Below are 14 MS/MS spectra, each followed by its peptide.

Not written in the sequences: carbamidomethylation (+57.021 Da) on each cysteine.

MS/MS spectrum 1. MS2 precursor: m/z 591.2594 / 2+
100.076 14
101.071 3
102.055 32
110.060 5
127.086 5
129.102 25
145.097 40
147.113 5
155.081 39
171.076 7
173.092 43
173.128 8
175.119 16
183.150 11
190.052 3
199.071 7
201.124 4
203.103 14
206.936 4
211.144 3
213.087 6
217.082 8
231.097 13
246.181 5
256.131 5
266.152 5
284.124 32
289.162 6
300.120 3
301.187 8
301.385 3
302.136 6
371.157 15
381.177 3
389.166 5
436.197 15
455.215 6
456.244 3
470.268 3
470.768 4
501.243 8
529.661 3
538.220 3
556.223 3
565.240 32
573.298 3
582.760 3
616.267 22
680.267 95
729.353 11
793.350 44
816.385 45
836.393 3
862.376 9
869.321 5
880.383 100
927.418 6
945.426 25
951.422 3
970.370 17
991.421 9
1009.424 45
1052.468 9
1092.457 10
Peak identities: 175.12 (y1), 289.16 (y2), 436.20 (y3), 565.24 (y4), 680.27 (y5), 793.35 (y6), 880.38 (y7), 1009.42 (y8), 173.09 (b2), 302.14 (b3), 389.17 (b4), 501.24 (y4-CH4SO), 616.27 (y5-CH4SO), 729.35 (y6-CH4SO), 816.39 (y7-CH4SO), 862.38 (y7-H2O), 945.43 (y8-CH4SO), 991.42 (y8-H2O), 1092.46 (y9-H2O), 155.08 (b2-H2O), 284.12 (b3-H2O), 371.16 (b4-H2O), 145.10 (a2), 173.13 (int SL-CO), 199.07 (int ES-H2O), 201.12 (int SL), 203.10 (int TE-CO), 213.09 (int TE-H2O), 217.08 (int ES), 231.10 (int TE), 102.06 (immonium E)
Best hit: ATESLDEM[Oxidation]NR 99%
Theoretical neutral mass: 1180.5030 Da; Matched intensity: 80%; Cleavages seen: 8 of 9; Measured neutral mass: 1180.504 Da

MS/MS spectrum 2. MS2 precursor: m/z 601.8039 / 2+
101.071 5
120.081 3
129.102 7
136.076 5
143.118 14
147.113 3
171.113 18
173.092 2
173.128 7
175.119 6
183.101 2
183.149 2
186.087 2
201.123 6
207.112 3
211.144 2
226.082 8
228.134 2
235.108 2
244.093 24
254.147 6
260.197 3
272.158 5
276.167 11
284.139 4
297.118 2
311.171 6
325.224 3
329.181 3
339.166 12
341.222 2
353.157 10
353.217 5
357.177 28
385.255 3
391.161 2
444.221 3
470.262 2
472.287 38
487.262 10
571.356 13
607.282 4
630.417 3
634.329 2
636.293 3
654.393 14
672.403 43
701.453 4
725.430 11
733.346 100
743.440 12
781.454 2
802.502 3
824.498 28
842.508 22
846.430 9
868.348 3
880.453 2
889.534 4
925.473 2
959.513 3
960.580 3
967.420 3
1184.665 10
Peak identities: 175.12 (y1), 276.17 (y2), 636.29 (y6), 733.35 (y7), 846.43 (y8), 959.51 (y9), 244.09 (b2), 357.18 (b3), 470.26 (b4), 226.08 (b2-H2O), 339.17 (b3-H2O), 329.18 (a3)
Best hit: ENLIPSTGDTR 99%
Theoretical neutral mass: 1201.5939 Da; Matched intensity: 35%; Cleavages seen: 6 of 10; Measured neutral mass: 1201.593 Da

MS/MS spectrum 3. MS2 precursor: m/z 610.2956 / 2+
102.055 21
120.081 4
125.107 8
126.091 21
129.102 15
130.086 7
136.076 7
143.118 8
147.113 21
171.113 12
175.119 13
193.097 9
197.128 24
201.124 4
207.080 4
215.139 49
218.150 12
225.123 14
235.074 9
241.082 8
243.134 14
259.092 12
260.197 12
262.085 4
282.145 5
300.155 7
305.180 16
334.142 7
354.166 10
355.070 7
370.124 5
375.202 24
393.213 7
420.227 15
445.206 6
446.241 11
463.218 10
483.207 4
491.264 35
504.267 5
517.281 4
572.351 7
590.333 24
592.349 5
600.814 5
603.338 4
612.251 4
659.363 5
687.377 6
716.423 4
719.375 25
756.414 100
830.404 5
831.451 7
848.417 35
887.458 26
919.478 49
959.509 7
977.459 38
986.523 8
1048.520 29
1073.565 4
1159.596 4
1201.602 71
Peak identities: 147.11 (y1), 260.20 (y2), 420.23 (y3), 491.26 (y4), 590.33 (y5), 719.38 (y6), 848.42 (y7), 977.46 (y8), 243.13 (b2), 129.10 (y1-H2O), 130.09 (y1-NH3), 830.40 (y7-H2O), 225.12 (b2-H2O), 354.17 (b3-H2O), 483.21 (b4-H2O), 612.25 (b5-H2O), 102.06 (a1), 215.14 (a2), 282.15 (int EVA-H2O), 300.16 (int EVA)
Best hit: ELEEEVACLK 99%
Theoretical neutral mass: 1218.5802 Da; Matched intensity: 37%; Cleavages seen: 8 of 9; Measured neutral mass: 1218.577 Da

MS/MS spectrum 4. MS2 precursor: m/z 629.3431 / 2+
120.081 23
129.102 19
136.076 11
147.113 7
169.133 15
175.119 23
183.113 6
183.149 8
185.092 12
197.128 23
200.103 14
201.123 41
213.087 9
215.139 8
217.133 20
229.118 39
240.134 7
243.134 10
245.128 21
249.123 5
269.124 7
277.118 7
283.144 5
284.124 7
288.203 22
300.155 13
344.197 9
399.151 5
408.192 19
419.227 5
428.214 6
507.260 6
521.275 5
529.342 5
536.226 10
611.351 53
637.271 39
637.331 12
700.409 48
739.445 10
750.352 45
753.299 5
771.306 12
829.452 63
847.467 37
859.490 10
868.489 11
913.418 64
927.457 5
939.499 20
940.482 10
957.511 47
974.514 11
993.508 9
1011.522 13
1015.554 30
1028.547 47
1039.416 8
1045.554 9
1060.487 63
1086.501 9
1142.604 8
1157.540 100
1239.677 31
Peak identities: 175.12 (y1), 288.20 (y2), 611.35 (y5), 739.45 (y6), 868.49 (y7), 1015.55 (y8), 243.13 (b2), 215.14 (a2), 120.08 (immonium F)
Best hit: ELFEKPPELR 90%
Theoretical neutral mass: 1256.6765 Da; Matched intensity: 15%; Cleavages seen: 6 of 9; Measured neutral mass: 1256.672 Da

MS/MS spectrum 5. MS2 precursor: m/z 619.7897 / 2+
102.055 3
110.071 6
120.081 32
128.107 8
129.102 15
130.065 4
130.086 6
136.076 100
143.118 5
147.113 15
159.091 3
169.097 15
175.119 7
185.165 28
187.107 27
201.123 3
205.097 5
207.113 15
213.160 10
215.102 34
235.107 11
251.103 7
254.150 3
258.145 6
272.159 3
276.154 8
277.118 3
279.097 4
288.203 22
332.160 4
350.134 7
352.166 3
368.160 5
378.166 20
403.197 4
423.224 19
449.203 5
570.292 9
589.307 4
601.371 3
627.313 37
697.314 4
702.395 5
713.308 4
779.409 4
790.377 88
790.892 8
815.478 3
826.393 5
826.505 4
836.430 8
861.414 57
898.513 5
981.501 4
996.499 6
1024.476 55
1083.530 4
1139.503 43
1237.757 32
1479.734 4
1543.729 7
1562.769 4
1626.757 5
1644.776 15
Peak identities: 147.11 (y1), 276.15 (y2), 423.22 (y3), 570.29 (y4), 627.31 (y5), 790.38 (y6), 861.41 (y7), 1024.48 (y8), 1139.50 (y9), 215.10 (b2), 378.17 (b3), 449.20 (b4), 129.10 (y1-H2O), 130.09 (y1-NH3), 258.15 (y2-H2O), 187.11 (a2), 205.10 (int GF), 207.11 (int YA-CO), 235.11 (int YA), 251.10 (int DY-CO), 277.12 (int FE), 279.10 (int DY), 350.13 (int DYA), 352.17 (int GFF), 368.16 (int YGF), 102.06 (immonium E), 120.08 (immonium F), 136.08 (immonium Y)
Best hit: VDYAYGFFEK 99%
Theoretical neutral mass: 1237.5655 Da; Matched intensity: 71%; Cleavages seen: 9 of 9; Measured neutral mass: 1237.565 Da

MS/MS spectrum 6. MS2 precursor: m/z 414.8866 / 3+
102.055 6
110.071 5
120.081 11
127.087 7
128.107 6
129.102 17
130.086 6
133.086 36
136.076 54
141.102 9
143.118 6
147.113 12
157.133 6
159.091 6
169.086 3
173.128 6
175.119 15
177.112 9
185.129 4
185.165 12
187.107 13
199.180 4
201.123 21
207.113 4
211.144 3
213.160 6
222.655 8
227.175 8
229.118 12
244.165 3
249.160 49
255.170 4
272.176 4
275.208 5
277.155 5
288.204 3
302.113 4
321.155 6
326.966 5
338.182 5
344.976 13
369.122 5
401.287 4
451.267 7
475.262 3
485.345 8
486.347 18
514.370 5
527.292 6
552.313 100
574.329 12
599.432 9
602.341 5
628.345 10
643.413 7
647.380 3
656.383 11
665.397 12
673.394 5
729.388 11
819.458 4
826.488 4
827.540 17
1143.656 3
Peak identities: 147.11 (y1), 527.29 (y5), 628.35 (y6), 729.39 (y7), 129.10 (y1-H2O), 130.09 (y1-NH3), 272.18 (a2), 110.07 (immonium H), 159.09 (immonium W)
Best hit: LWDVTTGSHVK 90%
Theoretical neutral mass: 1241.6404 Da; Matched intensity: 11%; Cleavages seen: 4 of 10; Protein match: COMPASS-like H3K4 histone methylase component WDR5A (LOC107829975, A0A1S4DHG8); Measured neutral mass: 1241.638 Da

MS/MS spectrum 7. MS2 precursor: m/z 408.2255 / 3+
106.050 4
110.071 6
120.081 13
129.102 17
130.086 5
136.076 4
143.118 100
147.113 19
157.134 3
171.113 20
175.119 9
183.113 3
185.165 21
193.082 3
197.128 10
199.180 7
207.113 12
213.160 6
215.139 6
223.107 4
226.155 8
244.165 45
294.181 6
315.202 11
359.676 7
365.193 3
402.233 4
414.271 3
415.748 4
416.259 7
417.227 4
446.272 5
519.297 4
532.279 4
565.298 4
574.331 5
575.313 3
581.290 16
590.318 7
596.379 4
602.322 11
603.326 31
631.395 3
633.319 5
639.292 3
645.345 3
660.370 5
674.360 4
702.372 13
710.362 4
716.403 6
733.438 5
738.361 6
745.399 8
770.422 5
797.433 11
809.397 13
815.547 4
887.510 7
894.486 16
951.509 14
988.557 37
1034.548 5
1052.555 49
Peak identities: 147.11 (y1), 244.17 (y2), 315.20 (y3), 414.27 (y4), 660.37 (y6), 797.43 (y7), 894.49 (y8), 951.51 (y9), 1052.56 (y10), 171.11 (b2), 809.40 (b8), 129.10 (y1-H2O), 130.09 (y1-NH3), 226.16 (y2-H2O), 596.38 (y6-CH4SO), 733.44 (y7-CH4SO), 887.51 (y9-CH4SO), 988.56 (y10-CH4SO), 1034.55 (y10-H2O), 745.40 (b8-CH4SO), 143.12 (a2), 197.13 (int IT-H2O), 215.14 (int IT), 110.07 (immonium H)
Best hit: GITGPHM[Oxidation]VVAPK 99%
Theoretical neutral mass: 1221.6540 Da; Matched intensity: 61%; Cleavages seen: 9 of 11; Measured neutral mass: 1221.655 Da

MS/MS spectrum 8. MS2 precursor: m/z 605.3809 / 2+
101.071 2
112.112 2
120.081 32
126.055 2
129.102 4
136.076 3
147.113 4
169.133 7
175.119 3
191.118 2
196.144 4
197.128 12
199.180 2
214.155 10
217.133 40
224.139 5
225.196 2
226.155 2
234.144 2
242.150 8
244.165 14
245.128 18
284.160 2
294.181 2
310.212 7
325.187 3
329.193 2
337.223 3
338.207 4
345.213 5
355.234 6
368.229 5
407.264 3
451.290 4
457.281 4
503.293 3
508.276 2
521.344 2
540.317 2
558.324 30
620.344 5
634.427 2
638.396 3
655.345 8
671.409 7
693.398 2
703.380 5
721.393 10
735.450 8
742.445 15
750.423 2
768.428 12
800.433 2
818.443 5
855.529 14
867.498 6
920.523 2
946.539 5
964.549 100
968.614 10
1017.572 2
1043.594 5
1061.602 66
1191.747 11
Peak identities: 147.11 (y1), 234.14 (y2), 558.32 (y5), 671.41 (y6), 742.45 (y7), 855.53 (y8), 968.61 (y9), 242.15 (b2), 355.23 (b3), 129.10 (y1-H2O), 540.32 (y5-H2O), 224.14 (b2-H2O), 337.22 (b3-H2O), 338.21 (b3-NH3), 451.29 (b4-NH3), 521.34 (b5-H2O), 634.43 (b6-H2O), 101.07 (a1), 214.16 (a2), 325.19 (int IPN)
Best hit: QLLLAIPNLSK 99%
Theoretical neutral mass: 1208.7493 Da; Matched intensity: 23%; Cleavages seen: 7 of 10; Measured neutral mass: 1208.747 Da

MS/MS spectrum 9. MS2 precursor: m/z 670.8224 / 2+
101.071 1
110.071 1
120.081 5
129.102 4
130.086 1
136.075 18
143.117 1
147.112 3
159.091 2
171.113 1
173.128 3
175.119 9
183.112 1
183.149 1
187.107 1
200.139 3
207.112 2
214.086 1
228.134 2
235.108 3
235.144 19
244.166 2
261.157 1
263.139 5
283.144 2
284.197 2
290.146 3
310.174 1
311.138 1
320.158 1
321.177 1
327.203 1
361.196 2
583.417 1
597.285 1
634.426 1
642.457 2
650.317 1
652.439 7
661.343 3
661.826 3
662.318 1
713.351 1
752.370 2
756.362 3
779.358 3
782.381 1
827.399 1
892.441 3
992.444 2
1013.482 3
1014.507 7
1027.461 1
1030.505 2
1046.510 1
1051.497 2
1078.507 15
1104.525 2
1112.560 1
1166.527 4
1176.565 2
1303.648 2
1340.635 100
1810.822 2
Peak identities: 147.11 (y1), 261.16 (y2), 650.32 (y5), 779.36 (y6), 892.44 (y7), 1078.51 (y9), 263.14 (b2), 320.16 (b3), 129.10 (y1-H2O), 130.09 (y1-NH3), 1014.51 (y9-CH4SO), 235.14 (a2), 1340.64 (parent), 136.08 (immonium Y)
Best hit: YVGEIEM[Oxidation]LENK 95%
Theoretical neutral mass: 1339.6330 Da; Matched intensity: 63%; Cleavages seen: 7 of 10; Measured neutral mass: 1339.630 Da

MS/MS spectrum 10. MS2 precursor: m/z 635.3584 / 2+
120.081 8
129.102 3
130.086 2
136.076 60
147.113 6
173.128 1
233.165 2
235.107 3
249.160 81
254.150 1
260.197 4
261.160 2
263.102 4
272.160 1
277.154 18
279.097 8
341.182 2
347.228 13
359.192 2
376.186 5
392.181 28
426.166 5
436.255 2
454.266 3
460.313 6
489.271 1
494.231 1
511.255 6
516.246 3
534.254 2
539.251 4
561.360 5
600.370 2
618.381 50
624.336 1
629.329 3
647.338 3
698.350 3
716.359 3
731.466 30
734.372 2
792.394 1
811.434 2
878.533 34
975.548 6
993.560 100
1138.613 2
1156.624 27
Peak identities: 147.11 (y1), 260.20 (y2), 347.23 (y3), 460.31 (y4), 561.36 (y5), 618.38 (y6), 731.47 (y7), 878.53 (y8), 993.56 (y9), 1156.62 (y10), 277.15 (b2), 392.18 (b3), 539.25 (b4), 129.10 (y1-H2O), 130.09 (y1-NH3), 600.37 (y6-H2O), 975.55 (y9-H2O), 1138.61 (y10-H2O), 792.39 (b7-H2O), 249.16 (a2), 511.26 (a4), 233.17 (int FL-CO), 235.11 (int DF-CO), 254.15 (int LGT-H2O), 261.16 (int FL), 263.10 (int DF), 272.16 (int LGT), 279.10 (int YD), 359.19 (int GTLS), 376.19 (int DFL), 426.17 (int YDF), 120.08 (immonium F), 136.08 (immonium Y)
Best hit: LYDFLGTLSLK 99%
Theoretical neutral mass: 1268.7016 Da; Matched intensity: 95%; Cleavages seen: 10 of 10; Measured neutral mass: 1268.702 Da

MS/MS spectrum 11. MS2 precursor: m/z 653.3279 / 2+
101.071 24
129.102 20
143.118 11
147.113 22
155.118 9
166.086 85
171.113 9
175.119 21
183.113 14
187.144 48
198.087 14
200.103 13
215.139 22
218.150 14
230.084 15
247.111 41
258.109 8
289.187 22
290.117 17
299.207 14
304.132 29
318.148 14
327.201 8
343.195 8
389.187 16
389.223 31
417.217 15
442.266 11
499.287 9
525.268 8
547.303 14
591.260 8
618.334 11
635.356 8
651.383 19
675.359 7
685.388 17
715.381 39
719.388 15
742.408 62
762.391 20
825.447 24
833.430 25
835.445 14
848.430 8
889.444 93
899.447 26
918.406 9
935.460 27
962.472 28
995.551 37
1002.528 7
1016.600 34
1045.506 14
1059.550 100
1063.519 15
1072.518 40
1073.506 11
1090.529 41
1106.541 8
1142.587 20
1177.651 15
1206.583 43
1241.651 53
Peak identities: 175.12 (y1), 547.30 (y4), 618.33 (y5), 719.39 (y6), 848.43 (y7), 935.46 (y8), 1063.52 (y9), 1045.51 (y9-H2O), 215.14 (a2), 343.20 (a3), 101.07 (immonium Q)
Best hit: EIQSETACVIR 90%
Theoretical neutral mass: 1304.6395 Da; Matched intensity: 12%; Cleavages seen: 7 of 10; Measured neutral mass: 1304.641 Da

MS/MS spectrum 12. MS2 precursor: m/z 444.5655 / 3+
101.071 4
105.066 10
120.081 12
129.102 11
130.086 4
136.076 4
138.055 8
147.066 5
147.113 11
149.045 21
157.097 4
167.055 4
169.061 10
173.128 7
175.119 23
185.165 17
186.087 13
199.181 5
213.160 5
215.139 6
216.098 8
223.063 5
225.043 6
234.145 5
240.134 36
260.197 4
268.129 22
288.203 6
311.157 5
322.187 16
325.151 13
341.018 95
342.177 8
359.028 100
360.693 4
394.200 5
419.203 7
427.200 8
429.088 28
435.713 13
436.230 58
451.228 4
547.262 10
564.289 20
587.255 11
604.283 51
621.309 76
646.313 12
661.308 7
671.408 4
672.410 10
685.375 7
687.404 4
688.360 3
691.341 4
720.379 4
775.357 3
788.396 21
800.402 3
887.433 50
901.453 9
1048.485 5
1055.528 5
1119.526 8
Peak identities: 147.11 (y1), 260.20 (y2), 800.40 (y7), 901.45 (y8), 451.23 (y8++), 1048.49 (y9), 1119.53 (y10), 213.16 (b2), 129.10 (y1-H2O), 130.09 (y1-NH3), 1055.53 (y10-CH4SO), 185.17 (a2)
Best hit: IVAM[Oxidation]TCTHAALK 90%
Theoretical neutral mass: 1330.6737 Da; Matched intensity: 9%; Cleavages seen: 6 of 11; Measured neutral mass: 1330.675 Da

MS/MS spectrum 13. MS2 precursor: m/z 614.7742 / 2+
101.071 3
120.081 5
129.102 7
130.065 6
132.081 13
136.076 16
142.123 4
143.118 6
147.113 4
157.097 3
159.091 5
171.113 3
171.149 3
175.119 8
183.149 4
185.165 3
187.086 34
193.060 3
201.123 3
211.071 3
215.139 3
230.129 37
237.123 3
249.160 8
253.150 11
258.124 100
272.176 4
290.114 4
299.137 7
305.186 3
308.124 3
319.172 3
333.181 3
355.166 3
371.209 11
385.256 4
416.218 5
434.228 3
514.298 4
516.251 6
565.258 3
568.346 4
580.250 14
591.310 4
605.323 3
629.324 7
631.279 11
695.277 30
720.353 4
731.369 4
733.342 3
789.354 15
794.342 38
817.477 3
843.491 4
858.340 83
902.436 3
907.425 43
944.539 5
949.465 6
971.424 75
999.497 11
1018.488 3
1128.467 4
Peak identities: 175.12 (y1), 319.17 (y3), 580.25 (y5), 695.28 (y6), 858.34 (y7), 971.42 (y8), 258.12 (b2), 371.21 (b3), 516.25 (y5-CH4SO), 631.28 (y6-CH4SO), 794.34 (y7-CH4SO), 907.43 (y8-CH4SO), 230.13 (a2), 136.08 (immonium Y), 159.09 (immonium W)
Best hit: AWLYDNM[Oxidation]GSR 99%
Theoretical neutral mass: 1227.5343 Da; Matched intensity: 65%; Cleavages seen: 6 of 9; Measured neutral mass: 1227.534 Da

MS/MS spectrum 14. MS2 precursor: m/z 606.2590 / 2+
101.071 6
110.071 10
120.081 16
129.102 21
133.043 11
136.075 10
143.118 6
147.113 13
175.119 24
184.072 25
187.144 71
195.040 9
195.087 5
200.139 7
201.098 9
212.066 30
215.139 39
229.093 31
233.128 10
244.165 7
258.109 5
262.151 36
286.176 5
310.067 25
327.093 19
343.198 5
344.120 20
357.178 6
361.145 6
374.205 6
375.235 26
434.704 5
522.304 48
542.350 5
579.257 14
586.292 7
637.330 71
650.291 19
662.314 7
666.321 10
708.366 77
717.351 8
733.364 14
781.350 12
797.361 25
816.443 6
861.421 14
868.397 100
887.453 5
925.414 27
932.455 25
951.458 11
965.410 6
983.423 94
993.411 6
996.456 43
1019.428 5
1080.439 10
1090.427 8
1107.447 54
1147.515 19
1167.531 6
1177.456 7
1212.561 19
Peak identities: 175.12 (y1), 262.15 (y2), 375.24 (y3), 522.30 (y4), 637.33 (y5), 708.37 (y6), 868.40 (y7), 434.70 (y7++), 983.42 (y8), 229.09 (b2), 344.12 (b3), 965.41 (y8-H2O), 1080.44 (y9-NH3), 212.07 (b2-NH3), 327.09 (b3-NH3), 201.10 (a2), 120.08 (immonium F), 133.04 (immonium C(cam))
Best hit: NNDCADFISR 99%
Theoretical neutral mass: 1210.5037 Da; Matched intensity: 48%; Cleavages seen: 8 of 9; Protein match: Nuclear pore complex protein Nup96a (NbNup96a, W6JM04); Measured neutral mass: 1210.503 Da

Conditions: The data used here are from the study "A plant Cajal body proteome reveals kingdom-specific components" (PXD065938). The analysed material came from Nicotiana benthamiana. The protease here was trypsin. Note that fragments of known charge are reported as if singly charged.